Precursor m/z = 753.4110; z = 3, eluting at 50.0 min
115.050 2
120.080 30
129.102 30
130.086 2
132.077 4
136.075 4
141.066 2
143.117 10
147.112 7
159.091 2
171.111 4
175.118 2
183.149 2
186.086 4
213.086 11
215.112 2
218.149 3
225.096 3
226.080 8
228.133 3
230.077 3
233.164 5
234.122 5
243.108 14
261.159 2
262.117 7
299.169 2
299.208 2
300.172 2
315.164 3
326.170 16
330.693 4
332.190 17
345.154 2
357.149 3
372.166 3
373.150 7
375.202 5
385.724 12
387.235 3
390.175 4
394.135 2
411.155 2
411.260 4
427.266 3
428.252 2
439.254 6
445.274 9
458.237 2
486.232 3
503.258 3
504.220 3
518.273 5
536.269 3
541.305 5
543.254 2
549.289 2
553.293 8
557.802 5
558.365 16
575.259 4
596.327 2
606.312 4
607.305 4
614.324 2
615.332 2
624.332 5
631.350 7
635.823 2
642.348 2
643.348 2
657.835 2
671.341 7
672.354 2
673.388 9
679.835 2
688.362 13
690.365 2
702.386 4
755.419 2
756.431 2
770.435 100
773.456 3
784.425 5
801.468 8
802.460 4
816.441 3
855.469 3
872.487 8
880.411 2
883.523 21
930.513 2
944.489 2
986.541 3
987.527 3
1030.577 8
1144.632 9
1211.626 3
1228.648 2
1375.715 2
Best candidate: GLKQNFLANQNFLPN(+0.98)LLNAK
Reliability: secure
Modifications: deamidation on N15; Elemental formula: C103H164N28O29; Calculated monoisotopic mass: 2257.2219 Da; Share of listed intensity explained: 79%; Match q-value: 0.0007; Measured neutral mass: 2257.211 Da
Fragment assignments: 120.080 -> imm. F, 129.102 -> y1-H2O, 130.086 -> y1-NH3, 143.117 -> a2, 147.112 -> y1, 171.111 -> b2, 186.086 -> int. AN, 213.086 -> int. PN(+0.98), 215.112 -> int. QN-CO, 218.149 -> y2, 228.133 -> int. LN, 233.164 -> int. FL-CO, 234.122 -> int. NF-CO, 243.108 -> int. QN, 261.159 -> int. FL, 262.117 -> int. NF, 299.169 -> int. LAN, 299.208 -> b3, 315.164 -> y3-NH3, 326.170 -> int. LPN(+0.98), 332.190 -> y3, 357.149 -> int. NQN, 375.202 -> int. NFL, 385.724 -> y7²⁺, 390.175 -> int. QNF, 427.266 -> b4, 428.252 -> y4-NH3, 439.254 -> int. LPN(+0.98)L, 445.274 -> y4, 503.258 -> int. QNFL, 504.220 -> int. NQNF, 518.273 -> int. KQNF, 541.305 -> b5, 549.289 -> b10-NH3²⁺, 553.293 -> int. PN(+0.98)LLN, 557.802 -> b10²⁺, 558.365 -> y5, 606.312 -> b11-NH3²⁺, 624.332 -> int. PN(+0.98)LLNA, 671.341 -> b6-NH3, 673.388 -> y6, 679.835 -> b12-NH3²⁺, 688.362 -> b12²⁺, 770.435 -> y7, 784.425 -> b7-NH3, 801.468 -> b7, 855.469 -> b8-NH3, 872.487 -> b8, 883.523 -> y8, 986.541 -> b9, 1030.577 -> y9, 1144.632 -> y10, 1211.626 -> b11-NH3, 1228.648 -> b11, 1375.715 -> b12

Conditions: Digested with trypsin. Mass spectrometer Orbitrap Exploris 480, fragmentation HCD.